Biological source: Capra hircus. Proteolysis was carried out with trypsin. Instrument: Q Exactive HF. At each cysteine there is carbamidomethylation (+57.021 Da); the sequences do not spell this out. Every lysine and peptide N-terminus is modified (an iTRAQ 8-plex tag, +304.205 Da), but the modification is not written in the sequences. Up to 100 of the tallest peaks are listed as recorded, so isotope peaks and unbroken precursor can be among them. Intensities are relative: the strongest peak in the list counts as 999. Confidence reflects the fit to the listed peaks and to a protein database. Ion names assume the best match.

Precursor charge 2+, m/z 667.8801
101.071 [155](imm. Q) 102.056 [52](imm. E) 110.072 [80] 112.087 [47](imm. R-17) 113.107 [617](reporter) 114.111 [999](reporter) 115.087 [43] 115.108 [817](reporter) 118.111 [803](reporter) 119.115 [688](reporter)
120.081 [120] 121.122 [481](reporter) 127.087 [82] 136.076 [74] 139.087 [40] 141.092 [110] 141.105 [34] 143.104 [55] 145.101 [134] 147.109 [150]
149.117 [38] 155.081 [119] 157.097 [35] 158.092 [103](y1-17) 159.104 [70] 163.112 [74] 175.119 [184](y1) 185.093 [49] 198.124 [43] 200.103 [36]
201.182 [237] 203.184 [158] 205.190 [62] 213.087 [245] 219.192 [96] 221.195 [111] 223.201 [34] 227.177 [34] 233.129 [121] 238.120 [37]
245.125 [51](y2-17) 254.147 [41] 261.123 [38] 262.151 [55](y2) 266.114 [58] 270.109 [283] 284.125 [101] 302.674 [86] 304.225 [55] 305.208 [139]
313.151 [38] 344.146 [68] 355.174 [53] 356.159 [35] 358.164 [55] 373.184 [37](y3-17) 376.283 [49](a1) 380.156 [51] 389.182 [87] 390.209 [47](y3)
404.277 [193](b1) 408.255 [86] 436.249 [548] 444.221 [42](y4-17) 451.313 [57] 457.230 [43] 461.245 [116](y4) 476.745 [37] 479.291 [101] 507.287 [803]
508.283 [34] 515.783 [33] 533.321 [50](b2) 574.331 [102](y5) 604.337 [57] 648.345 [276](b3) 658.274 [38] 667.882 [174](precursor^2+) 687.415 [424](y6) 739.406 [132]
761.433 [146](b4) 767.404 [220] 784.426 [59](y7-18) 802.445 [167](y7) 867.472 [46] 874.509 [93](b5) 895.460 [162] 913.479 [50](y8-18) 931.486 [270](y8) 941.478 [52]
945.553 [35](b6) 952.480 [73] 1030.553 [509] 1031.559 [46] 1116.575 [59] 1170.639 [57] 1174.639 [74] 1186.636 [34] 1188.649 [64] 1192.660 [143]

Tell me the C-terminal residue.
The residue is arginine (R).

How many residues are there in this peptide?
Peptide length = 9 residues.

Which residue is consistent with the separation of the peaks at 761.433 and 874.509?
The peaks are 113.076 apart, matching leucine or isoleucine (L/I) with residue mass 113.084.

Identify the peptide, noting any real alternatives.
VEDLLAQSR - 0.99

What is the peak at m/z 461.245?
The ion y4 accounts for m/z 461.245: the last 4 residues (AQSR), charge 1+.

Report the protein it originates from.
Ciliary rootlet coiled-coil, rootletin (CROCC, A0A452G2Y3), residues 78 to 86; the same sequence is also encoded elsewhere (other genes: 2).

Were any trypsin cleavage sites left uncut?
None present.